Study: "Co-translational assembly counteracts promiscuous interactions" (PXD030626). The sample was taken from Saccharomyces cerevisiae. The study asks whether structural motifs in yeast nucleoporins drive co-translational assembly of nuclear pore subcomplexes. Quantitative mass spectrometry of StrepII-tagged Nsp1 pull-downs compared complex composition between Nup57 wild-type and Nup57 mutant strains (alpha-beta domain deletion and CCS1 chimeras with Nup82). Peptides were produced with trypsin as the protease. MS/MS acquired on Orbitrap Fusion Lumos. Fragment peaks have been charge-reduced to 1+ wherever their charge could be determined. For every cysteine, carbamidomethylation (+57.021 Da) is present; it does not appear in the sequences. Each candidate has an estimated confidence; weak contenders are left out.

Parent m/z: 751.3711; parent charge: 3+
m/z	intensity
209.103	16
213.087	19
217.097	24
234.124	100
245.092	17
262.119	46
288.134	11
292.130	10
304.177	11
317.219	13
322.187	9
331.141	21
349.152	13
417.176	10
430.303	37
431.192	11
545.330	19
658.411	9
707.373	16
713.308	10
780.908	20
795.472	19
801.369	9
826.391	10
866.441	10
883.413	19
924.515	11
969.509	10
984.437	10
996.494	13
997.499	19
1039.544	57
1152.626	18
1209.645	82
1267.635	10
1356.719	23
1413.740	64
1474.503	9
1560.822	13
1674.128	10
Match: NFSATGNFGFGIDEHIDLGIK - 0.99
Modifications: none
Chemical formula: C102H150N26O32
Calculated mass: 2251.0909 Da
Matched intensity: 69%
Measured neutral mass: 2251.091 Da
Residues whose order the peaks leave open: N1-F2, A4-T5, G6-N7, G19-K21
Assigned peaks:
ion	m/z
y3	317.219
y4	430.303
y5	545.330
y6	658.411
y7	795.472
y8	924.515
y9	1039.544
y10	1152.626
y11	1209.645
y12	1356.719
y13	1413.740
y13^2+	707.373
y14^2+	780.908
y16^2+	866.441
b2	262.119
b3	349.152
b2-NH3	245.092
b3-H2O	331.141
a2	234.124